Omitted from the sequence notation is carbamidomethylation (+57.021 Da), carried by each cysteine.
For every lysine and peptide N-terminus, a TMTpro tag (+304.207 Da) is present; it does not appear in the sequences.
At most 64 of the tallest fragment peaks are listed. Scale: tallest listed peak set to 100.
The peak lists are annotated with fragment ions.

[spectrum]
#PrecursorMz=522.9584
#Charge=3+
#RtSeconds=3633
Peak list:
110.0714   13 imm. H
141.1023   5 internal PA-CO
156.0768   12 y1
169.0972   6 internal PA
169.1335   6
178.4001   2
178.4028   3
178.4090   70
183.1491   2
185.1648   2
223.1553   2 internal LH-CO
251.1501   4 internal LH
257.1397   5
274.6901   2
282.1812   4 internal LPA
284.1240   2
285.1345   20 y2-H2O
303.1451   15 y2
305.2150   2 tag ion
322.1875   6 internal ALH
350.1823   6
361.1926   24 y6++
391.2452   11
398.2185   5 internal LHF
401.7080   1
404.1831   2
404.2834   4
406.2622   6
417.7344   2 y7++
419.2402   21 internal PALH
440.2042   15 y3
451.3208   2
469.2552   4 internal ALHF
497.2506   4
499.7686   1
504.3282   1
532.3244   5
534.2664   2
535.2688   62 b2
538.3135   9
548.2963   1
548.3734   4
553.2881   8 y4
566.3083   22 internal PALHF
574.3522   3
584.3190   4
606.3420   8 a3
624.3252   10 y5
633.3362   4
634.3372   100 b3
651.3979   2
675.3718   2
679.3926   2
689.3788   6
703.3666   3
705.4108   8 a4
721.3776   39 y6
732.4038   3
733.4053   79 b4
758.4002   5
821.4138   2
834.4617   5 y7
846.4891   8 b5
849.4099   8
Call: DDVVLPALHFH (prob. 0.99)
Elemental formula: C67[13C]7H112N16[15N]2O19
Mass error: +0.4 ppm
Cleavages seen: 9 of 10
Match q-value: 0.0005
Source protein: TBC1 domain family member 15 (TBC1D15, Q8TC07)
Location: 156-166
Protein's organism: Homo sapiens

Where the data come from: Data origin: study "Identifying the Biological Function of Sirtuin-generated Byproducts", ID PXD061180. The sample is from Homo sapiens. Experimental condition: strain: HCT116; material: cell lysate; extract: soluble fraction after 48-58 °C heat gradient; multiplexed treatments: water control, O-acetyl-ADP-ribose, ADP-ribose, nicotinamide, NAD, AMP (1 mM each). The proteins had been digested by trypsin. MS/MS on Orbitrap Fusion Lumos, fragmentation by HCD.